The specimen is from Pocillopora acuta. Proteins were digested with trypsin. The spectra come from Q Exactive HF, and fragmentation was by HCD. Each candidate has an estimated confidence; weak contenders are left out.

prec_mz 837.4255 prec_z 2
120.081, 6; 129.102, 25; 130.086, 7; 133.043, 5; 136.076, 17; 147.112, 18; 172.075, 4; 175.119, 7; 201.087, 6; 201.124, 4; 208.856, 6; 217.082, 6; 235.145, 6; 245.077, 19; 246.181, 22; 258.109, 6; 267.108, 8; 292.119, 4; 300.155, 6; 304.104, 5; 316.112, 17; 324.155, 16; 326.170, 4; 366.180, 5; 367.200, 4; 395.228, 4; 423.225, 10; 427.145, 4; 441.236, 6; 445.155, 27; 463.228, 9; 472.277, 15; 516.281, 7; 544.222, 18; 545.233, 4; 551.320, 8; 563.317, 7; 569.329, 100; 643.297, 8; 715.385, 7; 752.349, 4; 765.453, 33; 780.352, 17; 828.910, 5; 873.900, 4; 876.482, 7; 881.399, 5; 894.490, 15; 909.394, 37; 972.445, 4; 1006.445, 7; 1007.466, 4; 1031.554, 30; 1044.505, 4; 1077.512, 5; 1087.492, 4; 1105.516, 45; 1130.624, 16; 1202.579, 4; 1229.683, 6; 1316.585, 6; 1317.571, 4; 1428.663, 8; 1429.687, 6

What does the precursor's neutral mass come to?
By the relation M = (m/z − 1.00728) × 2, M is 1672.836 Da.

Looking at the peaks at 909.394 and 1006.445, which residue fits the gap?
Observed 97.051, residue mass 97.053, matched to proline (P).

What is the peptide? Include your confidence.
DEAEVVHEPVPPEVK (0.99)

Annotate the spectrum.
129.102  y1-H2O
130.086  y1-NH3
147.112  y1
201.087  int EA
217.082  a2
245.077  b2
246.181  y2
267.108  int HE
300.155  int AEV
316.112  b3
324.155  int PPE
326.170  int EPV
366.180  int VHE
423.225  int EPVP
427.145  b4-H2O
445.155  b4
463.228  int VHEP
472.277  y4
516.281  y9++
544.222  b5
551.320  y5-H2O
569.329  y5
643.297  b6
715.385  y13++
765.453  y7
780.352  b7
828.910  parent-NH3++
876.482  y8-H2O
881.399  a8
894.490  y8
909.394  b8
1006.445  b9
1031.554  y9
1087.492  b10-H2O
1105.516  b10
1130.624  y10
1202.579  b11
1229.683  y11
1428.663  b13

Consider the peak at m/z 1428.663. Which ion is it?
m/z: 1428.663 | Ion: b13 | Description: the first 13 residues (DEAEVVHEPVPPE), charge 1+